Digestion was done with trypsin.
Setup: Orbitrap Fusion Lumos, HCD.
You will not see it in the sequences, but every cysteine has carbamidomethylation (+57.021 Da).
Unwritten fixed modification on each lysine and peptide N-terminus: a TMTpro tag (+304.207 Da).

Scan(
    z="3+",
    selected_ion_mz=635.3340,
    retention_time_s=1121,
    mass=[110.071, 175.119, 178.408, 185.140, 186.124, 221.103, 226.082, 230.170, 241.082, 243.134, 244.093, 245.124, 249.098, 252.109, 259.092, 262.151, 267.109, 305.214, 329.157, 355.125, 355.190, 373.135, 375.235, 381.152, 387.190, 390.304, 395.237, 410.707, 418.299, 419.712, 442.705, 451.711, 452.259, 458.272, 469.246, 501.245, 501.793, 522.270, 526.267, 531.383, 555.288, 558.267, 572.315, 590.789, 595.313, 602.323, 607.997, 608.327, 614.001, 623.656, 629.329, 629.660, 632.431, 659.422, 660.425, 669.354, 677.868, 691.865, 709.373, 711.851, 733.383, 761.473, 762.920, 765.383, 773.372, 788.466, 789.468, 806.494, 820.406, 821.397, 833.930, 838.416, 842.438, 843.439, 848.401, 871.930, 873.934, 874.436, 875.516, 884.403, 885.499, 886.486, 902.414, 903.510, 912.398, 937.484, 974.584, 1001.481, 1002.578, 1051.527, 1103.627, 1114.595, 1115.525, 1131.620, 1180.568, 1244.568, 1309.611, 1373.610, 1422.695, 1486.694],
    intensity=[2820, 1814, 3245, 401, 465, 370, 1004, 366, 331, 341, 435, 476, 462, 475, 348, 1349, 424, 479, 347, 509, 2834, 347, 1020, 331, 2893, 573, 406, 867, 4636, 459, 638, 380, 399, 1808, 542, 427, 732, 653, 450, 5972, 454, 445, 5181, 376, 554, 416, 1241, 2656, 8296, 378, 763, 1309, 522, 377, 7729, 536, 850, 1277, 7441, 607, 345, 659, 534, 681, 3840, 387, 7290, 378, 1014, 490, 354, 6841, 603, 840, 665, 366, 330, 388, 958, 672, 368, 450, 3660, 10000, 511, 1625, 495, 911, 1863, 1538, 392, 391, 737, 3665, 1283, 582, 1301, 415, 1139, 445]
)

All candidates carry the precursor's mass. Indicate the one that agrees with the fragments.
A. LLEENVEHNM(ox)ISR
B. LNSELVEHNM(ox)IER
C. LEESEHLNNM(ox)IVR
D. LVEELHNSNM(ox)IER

The answer is A, LLEENVEHNM(ox)ISR. The matched b and y ions number 24 for A, 3 for B, 3 for C and 3 for D.

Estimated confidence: confident
Annotation: y1 175.12, y2 262.15, y3 375.24, y4 522.27, y6 773.37, y6^2 387.19, y7 902.41, y7^2 451.71, y8 1001.48, y8^2 501.25, y9 1115.53, y9^2 558.27, y10 1244.57, y11 1373.61, y12 1486.69, b1 418.30, b2 531.38, b3 660.43, b4 789.47, b5 903.51, b6 1002.58, b7 1131.62, b9^2 691.87, b10^2 765.38, y2-NH3 245.12, y4-CH4SO 458.27, y5-CH4SO 572.32, y6-CH4SO 709.37, y6-CH4SO^2 355.19, y7-CH4SO 838.42, y7-H2O 884.40, y7-CH4SO^2 419.71, y7-H2O^2 442.71, y8-CH4SO 937.48, y8-CH4SO^2 469.25, y9-CH4SO 1051.53, y9-CH4SO^2 526.27, y10-CH4SO 1180.57, y11-CH4SO 1309.61, y12-CH4SO 1422.70, b5-H2O 885.50, b5-NH3 886.49, b7-NH3 1114.60, a1 390.30, a3 632.43, a4 761.47, a5 875.52, a6 974.58, a7 1103.63, prec-CH4SO^3 614.00, prec-H2O^3 629.33, prec-NH3^3 629.66, int(EN-H2O) 226.08, int(EE-H2O) 241.08, int(LE) 243.13, int(EN) 244.09, int(EH-H2O) 249.10, int(HN) 252.11, int(EE) 259.09, int(EH) 267.11, int(EEN-H2O) 355.13, int(EEN) 373.14, int(EHN) 381.15, Imm-H 110.07, intact tag 305.21